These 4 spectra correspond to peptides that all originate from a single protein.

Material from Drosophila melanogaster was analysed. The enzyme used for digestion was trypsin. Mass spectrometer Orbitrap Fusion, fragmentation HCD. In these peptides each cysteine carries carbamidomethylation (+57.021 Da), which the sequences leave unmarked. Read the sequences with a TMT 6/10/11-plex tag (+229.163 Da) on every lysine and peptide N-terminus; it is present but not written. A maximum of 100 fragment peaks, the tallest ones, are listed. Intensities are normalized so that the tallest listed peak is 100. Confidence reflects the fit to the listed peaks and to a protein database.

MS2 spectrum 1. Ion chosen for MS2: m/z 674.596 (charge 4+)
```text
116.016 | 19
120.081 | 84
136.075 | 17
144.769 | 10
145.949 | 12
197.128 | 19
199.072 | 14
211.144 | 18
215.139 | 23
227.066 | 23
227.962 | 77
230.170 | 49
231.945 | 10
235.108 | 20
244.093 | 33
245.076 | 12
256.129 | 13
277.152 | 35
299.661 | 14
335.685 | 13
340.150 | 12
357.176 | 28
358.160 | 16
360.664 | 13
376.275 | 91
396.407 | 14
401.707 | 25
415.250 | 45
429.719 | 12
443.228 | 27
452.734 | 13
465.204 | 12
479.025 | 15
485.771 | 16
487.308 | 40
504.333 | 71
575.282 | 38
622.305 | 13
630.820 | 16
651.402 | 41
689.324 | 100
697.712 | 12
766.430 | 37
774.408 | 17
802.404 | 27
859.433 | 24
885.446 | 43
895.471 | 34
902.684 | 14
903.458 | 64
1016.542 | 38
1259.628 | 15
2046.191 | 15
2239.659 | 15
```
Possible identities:
* GQCNLTINELEDALEDFQK [firm, 99%]
Peak identities:
ion	m/z
y1	376.28
y2	504.33
y3	651.40
y4	766.43
y5	895.47
b2	415.25
b3	575.28
b4	689.32
b5	802.40
b6	903.46
b7	1016.54
b9	1259.63
y2-17	487.31
b6-18	885.45
a5	774.41
internal LT-18	197.13
internal LT	215.14
internal ED-18	227.07
internal NE	244.09
internal ED	245.08
internal LED-18	340.15
internal INE	357.18
internal LED	358.16
imm(F)	120.08
cleaved tag	230.17

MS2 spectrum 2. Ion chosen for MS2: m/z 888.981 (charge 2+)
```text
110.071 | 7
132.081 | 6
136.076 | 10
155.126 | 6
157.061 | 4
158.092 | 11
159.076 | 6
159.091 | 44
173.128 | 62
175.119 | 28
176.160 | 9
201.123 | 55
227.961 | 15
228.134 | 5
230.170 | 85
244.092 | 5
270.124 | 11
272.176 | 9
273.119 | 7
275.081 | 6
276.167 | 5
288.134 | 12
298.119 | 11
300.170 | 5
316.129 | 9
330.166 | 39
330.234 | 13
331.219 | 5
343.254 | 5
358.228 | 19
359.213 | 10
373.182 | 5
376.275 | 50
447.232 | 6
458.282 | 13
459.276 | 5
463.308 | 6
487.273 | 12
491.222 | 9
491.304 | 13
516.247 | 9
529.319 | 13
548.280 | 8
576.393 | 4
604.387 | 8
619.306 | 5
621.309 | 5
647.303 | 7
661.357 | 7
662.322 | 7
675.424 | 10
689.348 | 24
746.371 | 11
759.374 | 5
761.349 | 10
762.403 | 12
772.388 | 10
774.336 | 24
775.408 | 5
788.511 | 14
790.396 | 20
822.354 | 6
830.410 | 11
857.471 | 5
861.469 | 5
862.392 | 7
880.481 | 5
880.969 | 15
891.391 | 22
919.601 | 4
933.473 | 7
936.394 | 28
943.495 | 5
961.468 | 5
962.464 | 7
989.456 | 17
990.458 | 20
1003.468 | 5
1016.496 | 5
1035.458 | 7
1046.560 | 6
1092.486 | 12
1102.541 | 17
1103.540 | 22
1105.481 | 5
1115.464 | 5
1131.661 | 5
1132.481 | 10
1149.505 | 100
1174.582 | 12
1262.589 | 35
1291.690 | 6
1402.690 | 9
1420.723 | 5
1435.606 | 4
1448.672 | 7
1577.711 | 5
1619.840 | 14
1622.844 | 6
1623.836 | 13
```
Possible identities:
* QECNEVLALDK [firm, 99%]
Peak identities:
ion	m/z
y1	376.28
y2	491.30
y3	604.39
y4	675.42
y5	788.51
b1	358.23
b2	487.27
b3	647.30
b4	761.35
b6	989.46
b7	1102.54
a1	330.23
a2	459.28
a3	619.31
a6	961.47
cleaved tag	230.17
b6 iso1	990.46
b7 iso1	1103.54

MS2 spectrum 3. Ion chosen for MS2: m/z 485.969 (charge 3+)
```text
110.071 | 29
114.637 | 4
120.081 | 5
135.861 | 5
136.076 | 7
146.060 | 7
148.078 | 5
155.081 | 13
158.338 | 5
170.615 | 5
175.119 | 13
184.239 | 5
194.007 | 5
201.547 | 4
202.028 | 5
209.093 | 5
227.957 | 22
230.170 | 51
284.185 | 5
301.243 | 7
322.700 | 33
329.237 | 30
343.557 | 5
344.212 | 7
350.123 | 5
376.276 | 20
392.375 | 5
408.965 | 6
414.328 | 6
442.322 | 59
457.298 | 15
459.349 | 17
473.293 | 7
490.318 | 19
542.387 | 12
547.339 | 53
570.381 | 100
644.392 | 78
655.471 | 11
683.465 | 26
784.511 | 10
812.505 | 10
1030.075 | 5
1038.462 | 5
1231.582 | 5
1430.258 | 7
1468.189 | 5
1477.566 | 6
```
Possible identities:
* VIQLEPGNK [firm, 99%]
Peak identities:
ion	m/z
y1	376.28
y2	490.32
y3	547.34
y4	644.39
y4^2+	322.70
b1	329.24
b2	442.32
b3	570.38
b4	683.47
b5	812.51
y2-17	473.29
a1	301.24
a2	414.33
a3	542.39
a4	655.47
a5	784.51
internal PG	155.08
cleaved tag	230.17

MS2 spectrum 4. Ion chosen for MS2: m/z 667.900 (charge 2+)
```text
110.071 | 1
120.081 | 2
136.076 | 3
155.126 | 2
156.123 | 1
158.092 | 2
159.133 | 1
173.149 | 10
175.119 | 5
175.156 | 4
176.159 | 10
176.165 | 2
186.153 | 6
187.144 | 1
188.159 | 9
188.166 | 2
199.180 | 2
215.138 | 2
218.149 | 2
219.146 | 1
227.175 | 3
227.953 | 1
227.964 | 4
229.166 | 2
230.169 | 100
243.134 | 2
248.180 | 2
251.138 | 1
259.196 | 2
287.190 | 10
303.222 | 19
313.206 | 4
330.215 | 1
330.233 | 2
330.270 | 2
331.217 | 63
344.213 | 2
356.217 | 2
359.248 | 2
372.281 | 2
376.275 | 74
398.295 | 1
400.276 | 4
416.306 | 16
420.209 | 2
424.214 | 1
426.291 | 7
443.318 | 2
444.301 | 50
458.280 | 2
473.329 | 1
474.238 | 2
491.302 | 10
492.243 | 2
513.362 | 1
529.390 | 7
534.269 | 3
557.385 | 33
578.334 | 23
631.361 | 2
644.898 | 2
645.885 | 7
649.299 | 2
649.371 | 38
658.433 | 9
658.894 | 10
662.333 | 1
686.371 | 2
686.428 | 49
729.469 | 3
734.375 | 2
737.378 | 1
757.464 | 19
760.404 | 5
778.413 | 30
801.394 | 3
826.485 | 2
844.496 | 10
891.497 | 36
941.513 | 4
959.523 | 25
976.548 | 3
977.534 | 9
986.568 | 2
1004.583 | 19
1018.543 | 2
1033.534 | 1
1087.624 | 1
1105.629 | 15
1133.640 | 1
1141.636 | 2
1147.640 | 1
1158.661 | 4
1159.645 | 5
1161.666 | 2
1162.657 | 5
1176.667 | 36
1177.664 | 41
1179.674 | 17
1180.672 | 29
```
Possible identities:
* TILEASDK [firm, 99%]
Peak identities:
ion	m/z
y1	376.28
y2	491.30
y3	578.33
y4	649.37
y5	778.41
y6	891.50
y7	1004.58
b1	331.22
b2	444.30
b3	557.39
b4	686.43
b5	757.46
b6	844.50
b7	959.52
y1-17	359.25
y4-18	631.36
y5-18	760.40
y7-18	986.57
b2-18	426.29
b6-18	826.49
b7-18	941.51
a1	303.22
a2	416.31
a3	529.39
a4	658.43
a5	729.47
prec-18^2+	658.89
internal IL-28	199.18
internal LE-28	215.14
internal IL	227.18
internal LE	243.13
internal ILE	356.22
cleaved tag	230.17

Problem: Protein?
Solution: FK506-binding protein 59 (Fkbp59, Q9VL78).

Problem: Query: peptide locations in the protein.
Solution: TILEASDK (135-142), QECNEVLALDK (318-328), GQCNLTINELEDALEDFQK (338-356), VIQLEPGNK (357-365).

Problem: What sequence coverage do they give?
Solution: They account for 47 of the protein's 439 residues (11%).